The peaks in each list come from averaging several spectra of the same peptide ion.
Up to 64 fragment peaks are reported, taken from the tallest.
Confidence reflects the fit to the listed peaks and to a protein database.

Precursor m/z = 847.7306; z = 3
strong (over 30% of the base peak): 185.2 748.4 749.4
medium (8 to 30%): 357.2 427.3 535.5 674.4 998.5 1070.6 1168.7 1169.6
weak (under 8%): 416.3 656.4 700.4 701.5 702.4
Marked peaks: y6+ (748.4), y8+ +LH (998.5), y9++ +A (535.5), y10+ +V (1168.7), b4+ (427.3), a2+ (185.2), y6+ iso1 (749.4), y10+ iso1 (1169.6)
Rank 1: LVVDEATNDDN[+0.9840]SVVALHPDTMER - 0.30 or LVVDEATN[+0.9840]DDNSVVALHPDTMER - 0.30

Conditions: Taxonomy: Zea mays. Fragmentation = HCD. Fragment tolerance: 0.5 m/z.